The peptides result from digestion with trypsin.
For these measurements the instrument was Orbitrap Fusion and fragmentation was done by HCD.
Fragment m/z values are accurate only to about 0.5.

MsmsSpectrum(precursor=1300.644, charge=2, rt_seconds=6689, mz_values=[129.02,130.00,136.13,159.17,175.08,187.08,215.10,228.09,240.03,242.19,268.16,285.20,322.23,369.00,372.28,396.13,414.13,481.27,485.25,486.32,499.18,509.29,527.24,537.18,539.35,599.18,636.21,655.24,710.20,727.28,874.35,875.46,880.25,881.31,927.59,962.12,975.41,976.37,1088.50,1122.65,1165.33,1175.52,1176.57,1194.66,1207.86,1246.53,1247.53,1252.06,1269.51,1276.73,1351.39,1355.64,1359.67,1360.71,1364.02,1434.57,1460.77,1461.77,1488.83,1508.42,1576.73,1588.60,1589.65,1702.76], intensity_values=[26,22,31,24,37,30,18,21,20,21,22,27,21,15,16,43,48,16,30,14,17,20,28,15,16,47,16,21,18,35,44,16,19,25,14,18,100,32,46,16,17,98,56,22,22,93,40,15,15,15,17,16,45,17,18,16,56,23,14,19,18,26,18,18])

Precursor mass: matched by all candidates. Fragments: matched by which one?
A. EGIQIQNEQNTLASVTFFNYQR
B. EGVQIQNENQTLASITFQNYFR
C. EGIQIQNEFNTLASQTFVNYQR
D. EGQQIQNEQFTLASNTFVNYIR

B - EGVQIQNENQTLASITFQNYFR.

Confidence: almost certain
Explained peaks: 136.13 = imm. Y; 159.17 = a2+; 175.08 = y1+; 187.08 = b2+; 268.16 = b3-H2O+; 322.23 = y2+; 396.13 = b4-H2O+; 414.13 = b4+; 485.25 = y3+; 499.18 = a5+; 509.29 = b5-H2O+; 527.24 = b5+; 599.18 = y4+; 655.24 = b6+; 710.20 = y5-NH3+; 727.28 = y5+; 874.35 = y6+; 875.46 = y6+ 13C; 880.25 = b8-H2O+; 881.31 = b8-NH3+; 975.41 = y7+; 976.37 = y7+ 13C; 1088.50 = y8+; 1175.52 = y9+; 1176.57 = y9+ 13C; 1207.86 = y20++; 1246.53 = y10+; 1247.53 = y10+ 13C; 1359.67 = y11+; 1360.71 = y11+ 13C; 1460.77 = y12+; 1461.77 = y12+ 13C; 1702.76 = y14+